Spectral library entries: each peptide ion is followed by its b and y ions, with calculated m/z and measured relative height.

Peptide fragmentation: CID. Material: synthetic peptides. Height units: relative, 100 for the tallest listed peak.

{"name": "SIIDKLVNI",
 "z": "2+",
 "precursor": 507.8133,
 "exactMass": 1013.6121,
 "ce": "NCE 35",
 "mass_to_charge": [201.123, 246.145, 314.207, 345.213, 407.755, 429.234, 442.266, 458.297, 464.297, 557.329, 586.392, 670.413, 701.419, 769.482, 814.503, 883.525],
 "relInt": [28, 24, 7, 4, 14, 4, 13, 2, 1, 3, 4, 6, 24, 46, 100, 12],
 "ann": ["b2", "y2", "b3", "y3", "y7²⁺", "b4", "b8²⁺", "y4", "y8²⁺", "b5", "y5", "b6", "y6", "b7", "y7", "b8"]}

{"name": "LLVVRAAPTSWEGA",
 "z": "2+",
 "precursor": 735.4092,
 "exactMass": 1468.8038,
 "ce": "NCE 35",
 "mass_to_charge": [227.175, 276.119, 326.244, 461.298, 462.198, 549.230, 572.791, 581.413, 597.853, 622.325, 650.278, 652.450, 662.375, 678.867, 690.885, 723.488, 747.331, 818.368, 820.540, 889.405, 921.588, 1008.620, 1045.506, 1144.575, 1194.699, 1243.643, 1323.742],
 "relInt": [2, 3, 2, 2, 7, 8, 3, 11, 11, 7, 5, 12, 62, 8, 45, 100, 88, 10, 4, 6, 14, 17, 6, 4, 20, 3, 1],
 "ann": ["b2", "y3", "b3", "b9²⁺", "y4", "y5", "y11²⁺", "b5", "b11²⁺", "y12²⁺", "y6", "b6", "b12²⁺", "y13²⁺", "b13²⁺", "b7", "y7", "y8", "b8", "y9", "b9", "b10", "y10", "y11", "b11", "y12", "b12"]}

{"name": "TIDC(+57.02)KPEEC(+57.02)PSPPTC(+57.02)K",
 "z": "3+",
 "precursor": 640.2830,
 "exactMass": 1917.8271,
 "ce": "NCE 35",
 "mass_to_charge": [215.139, 301.652, 393.694, 473.710, 567.234, 602.297, 618.292, 651.279, 659.276, 689.329, 786.381, 795.341, 844.387, 852.855, 973.430, 1133.460],
 "relInt": [4, 1, 9, 3, 8, 9, 1, 1, 3, 2, 15, 8, 9, 100, 2, 5],
 "ann": ["b2", "y5²⁺", "y7²⁺", "y8²⁺", "b9²⁺", "y5", "b5", "y11²⁺", "b11²⁺", "y6", "y7", "y13²⁺", "b7", "y14²⁺", "b8", "b9"]}

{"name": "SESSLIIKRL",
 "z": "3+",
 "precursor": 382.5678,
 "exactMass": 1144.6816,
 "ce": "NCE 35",
 "mass_to_charge": [217.082, 265.195, 416.298, 421.795, 465.311, 529.382],
 "relInt": [25, 1, 2, 8, 100, 11],
 "ann": ["b2", "y4²⁺", "y3", "y7²⁺", "y8²⁺", "y4"]}

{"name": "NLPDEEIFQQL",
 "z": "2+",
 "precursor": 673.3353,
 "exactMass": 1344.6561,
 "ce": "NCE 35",
 "mass_to_charge": [228.134, 260.160, 325.187, 388.219, 440.214, 535.287, 569.257, 648.372, 698.299, 777.414, 811.383, 906.457, 958.452, 1021.484, 1086.510, 1118.536, 1214.569],
 "relInt": [6, 17, 3, 15, 3, 95, 29, 42, 35, 33, 100, 6, 35, 1, 25, 15, 10],
 "ann": ["b2", "y2", "b3", "y3", "b4", "y4", "b5", "y5", "b6", "y6", "b7", "y7", "b8", "y8", "b9", "y9", "b10"]}

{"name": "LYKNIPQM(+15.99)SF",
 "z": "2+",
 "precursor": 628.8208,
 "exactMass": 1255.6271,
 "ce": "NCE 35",
 "mass_to_charge": [253.118, 277.155, 316.692, 365.218, 400.154, 405.250, 429.248, 490.747, 502.765, 519.293, 528.212, 546.281, 572.279, 632.377, 729.429, 738.349, 852.392, 857.488, 980.487, 1004.523, 1091.555, 1143.550],
 "relInt": [11, 21, 3, 2, 100, 12, 4, 3, 8, 24, 28, 43, 15, 8, 14, 11, 25, 14, 50, 14, 3, 2],
 "ann": ["y2", "b2", "b5²⁺", "b6²⁺", "y3", "b3", "b7²⁺", "y8²⁺", "b8²⁺", "b4", "y4", "b9²⁺", "y9²⁺", "b5", "b6", "y6", "y7", "b7", "y8", "b8", "b9", "y9"]}

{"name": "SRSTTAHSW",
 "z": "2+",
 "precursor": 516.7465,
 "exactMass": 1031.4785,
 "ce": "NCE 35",
 "mass_to_charge": [205.097, 244.140, 292.129, 371.186, 414.702, 429.188, 500.225, 533.268, 604.305, 741.364, 789.353, 828.396],
 "relInt": [6, 1, 25, 43, 100, 8, 2, 3, 31, 44, 2, 3],
 "ann": ["y1", "b2", "y2", "b7²⁺", "b8²⁺", "y3", "y4", "b5", "b6", "b7", "y7", "b8"]}

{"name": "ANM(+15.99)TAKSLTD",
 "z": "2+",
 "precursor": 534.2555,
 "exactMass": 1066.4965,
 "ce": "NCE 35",
 "mass_to_charge": [186.087, 235.092, 317.674, 333.123, 348.177, 360.671, 368.198, 417.213, 434.170, 435.209, 441.715, 467.737, 498.737, 505.208, 563.304, 633.302, 634.341, 720.334, 735.388, 833.419, 882.424, 934.466],
 "relInt": [6, 34, 2, 12, 4, 1, 1, 12, 11, 15, 28, 100, 13, 29, 26, 10, 19, 6, 42, 71, 18, 8],
 "ann": ["b2", "y2", "y6²⁺", "b3", "y3", "b7²⁺", "y7²⁺", "b8²⁺", "b4", "y4", "y8²⁺", "b9²⁺", "y9²⁺", "b5", "y5", "b6", "y6", "b7", "y7", "b8", "y8", "b9"]}

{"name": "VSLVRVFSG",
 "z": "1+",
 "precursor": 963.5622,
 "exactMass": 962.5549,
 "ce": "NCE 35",
 "mass_to_charge": [300.192, 310.140, 399.260, 409.208, 555.361, 565.309, 654.430, 664.378, 777.462, 801.498, 864.494, 888.530],
 "relInt": [7, 3, 12, 2, 100, 15, 22, 15, 18, 26, 6, 43],
 "ann": ["b3", "y3", "b4", "y4", "b5", "y5", "b6", "y6", "y7", "b7", "y8", "b8"]}

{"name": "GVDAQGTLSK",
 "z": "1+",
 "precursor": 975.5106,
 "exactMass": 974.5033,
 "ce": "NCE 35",
 "mass_to_charge": [343.161, 347.229, 448.277, 471.220, 505.298, 528.241, 629.289, 633.357, 704.394, 742.373, 819.421, 829.405, 918.489],
 "relInt": [2, 5, 9, 6, 34, 2, 6, 10, 100, 14, 25, 15, 2],
 "ann": ["b4", "y3", "y4", "b5", "y5", "b6", "b7", "y6", "y7", "b8", "y8", "b9", "y9"]}

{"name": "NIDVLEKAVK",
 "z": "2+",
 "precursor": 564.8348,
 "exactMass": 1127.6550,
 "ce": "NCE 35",
 "mass_to_charge": [228.134, 246.181, 317.218, 343.161, 344.224, 393.758, 406.729, 442.230, 445.313, 451.271, 507.813, 555.314, 574.356, 684.356, 687.440, 786.508, 812.451, 883.488, 901.535, 982.557],
 "relInt": [16, 3, 5, 17, 3, 2, 1, 13, 15, 18, 12, 33, 10, 7, 33, 23, 2, 13, 100, 19],
 "ann": ["b2", "y2", "y3", "b3", "y6²⁺", "y7²⁺", "b7²⁺", "b4", "y4", "y8²⁺", "y9²⁺", "b5", "y5", "b6", "y6", "y7", "b7", "b8", "y8", "b9"]}

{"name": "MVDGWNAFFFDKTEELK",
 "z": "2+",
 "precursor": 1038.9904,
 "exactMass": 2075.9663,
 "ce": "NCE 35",
 "mass_to_charge": [389.239, 403.165, 505.264, 518.282, 589.244, 619.330, 687.851, 703.287, 729.829, 744.872, 747.425, 774.324, 780.353, 837.912, 844.874, 862.452, 866.422, 909.396, 921.392, 923.936, 965.938, 973.470, 1009.520, 1068.461, 1156.589, 1215.529, 1303.657, 1330.556, 1374.694, 1458.651, 1488.737, 1559.699, 1674.816, 1688.741, 1731.838, 1817.784, 1846.865, 1930.868],
 "relInt": [3, 1, 1, 4, 4, 11, 3, 5, 5, 7, 32, 9, 2, 5, 4, 19, 100, 4, 7, 56, 5, 7, 35, 5, 48, 4, 52, 11, 30, 3, 34, 4, 3, 7, 1, 13, 3, 4],
 "ann": ["y3", "b4", "y8²⁺", "y4", "b5", "y5", "y11²⁺", "b6", "b12²⁺", "y12²⁺", "y6", "b7", "b13²⁺", "y13²⁺", "b14²⁺", "y7", "y14²⁺", "b15²⁺", "b8", "y15²⁺", "b16²⁺", "y16²⁺", "y8", "b9", "y9", "b10", "y10", "b11", "y11", "b12", "y12", "b13", "y13", "b14", "y14", "b15", "y15", "b16"]}

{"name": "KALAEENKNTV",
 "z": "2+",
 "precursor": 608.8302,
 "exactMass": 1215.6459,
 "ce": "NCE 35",
 "mass_to_charge": [200.139, 219.134, 313.223, 333.177, 384.261, 442.745, 461.272, 499.767, 509.264, 513.303, 544.783, 550.291, 575.315, 642.346, 704.357, 756.389, 833.400, 884.484, 904.437, 998.527, 1017.521, 1088.558],
 "relInt": [3, 10, 10, 3, 28, 17, 10, 53, 8, 43, 5, 100, 38, 37, 25, 23, 25, 77, 35, 8, 25, 42],
 "ann": ["b2", "y2", "b3", "y3", "b4", "b8²⁺", "y4", "b9²⁺", "y9²⁺", "b5", "y10²⁺", "b10²⁺", "y5", "b6", "y6", "b7", "y7", "b8", "y8", "b9", "y9", "y10"]}

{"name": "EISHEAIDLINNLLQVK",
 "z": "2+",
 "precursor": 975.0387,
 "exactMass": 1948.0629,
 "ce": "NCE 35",
 "mass_to_charge": [374.240, 467.225, 561.295, 596.267, 600.408, 618.317, 667.305, 675.338, 714.451, 731.880, 780.389, 788.422, 810.459, 828.494, 852.452, 853.975, 895.416, 910.517, 941.578, 1008.500, 1054.662, 1121.584, 1169.689, 1235.627, 1282.773, 1349.670, 1353.810, 1462.754, 1482.853, 1575.838, 1703.896, 1706.944, 1802.965],
 "relInt": [10, 8, 1, 21, 7, 1, 37, 4, 17, 5, 48, 6, 31, 66, 3, 12, 34, 6, 41, 32, 55, 38, 100, 9, 47, 7, 62, 15, 27, 16, 8, 2, 3],
 "ann": ["y3", "b4", "b10²⁺", "b5", "y5", "b11²⁺", "b6", "b12²⁺", "y6", "b13²⁺", "b7", "b14²⁺", "y14²⁺", "y7", "b15²⁺", "y15²⁺", "b8", "y16²⁺", "y8", "b9", "y9", "b10", "y10", "b11", "y11", "b12", "y12", "b13", "y13", "b14", "b15", "y15", "b16"]}